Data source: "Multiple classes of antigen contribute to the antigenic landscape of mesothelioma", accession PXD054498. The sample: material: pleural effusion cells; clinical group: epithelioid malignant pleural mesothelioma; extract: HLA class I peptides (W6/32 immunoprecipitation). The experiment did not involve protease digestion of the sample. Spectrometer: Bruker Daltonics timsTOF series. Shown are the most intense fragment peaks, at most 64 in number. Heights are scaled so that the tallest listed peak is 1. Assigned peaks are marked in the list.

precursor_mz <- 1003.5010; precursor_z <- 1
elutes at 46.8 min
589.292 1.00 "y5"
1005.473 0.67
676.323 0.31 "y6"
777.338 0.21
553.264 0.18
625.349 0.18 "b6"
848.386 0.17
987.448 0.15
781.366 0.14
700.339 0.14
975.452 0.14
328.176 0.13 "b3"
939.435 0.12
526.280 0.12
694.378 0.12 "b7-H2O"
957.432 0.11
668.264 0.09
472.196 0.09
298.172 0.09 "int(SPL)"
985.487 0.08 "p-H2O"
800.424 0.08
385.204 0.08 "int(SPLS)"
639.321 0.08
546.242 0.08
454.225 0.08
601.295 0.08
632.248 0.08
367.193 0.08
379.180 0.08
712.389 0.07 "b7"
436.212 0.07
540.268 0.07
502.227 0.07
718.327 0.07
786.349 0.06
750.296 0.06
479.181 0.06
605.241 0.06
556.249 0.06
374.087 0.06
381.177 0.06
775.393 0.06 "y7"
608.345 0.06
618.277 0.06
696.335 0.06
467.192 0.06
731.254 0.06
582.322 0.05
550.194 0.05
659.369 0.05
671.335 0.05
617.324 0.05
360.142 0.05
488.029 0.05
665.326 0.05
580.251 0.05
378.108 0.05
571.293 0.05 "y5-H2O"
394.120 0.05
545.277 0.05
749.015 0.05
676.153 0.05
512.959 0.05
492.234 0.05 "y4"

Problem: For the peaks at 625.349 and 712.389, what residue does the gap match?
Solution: It works out to 87.040, which fits serine (S) (residue mass 87.032).

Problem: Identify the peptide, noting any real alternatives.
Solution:
  EVVSPLSSW (99%)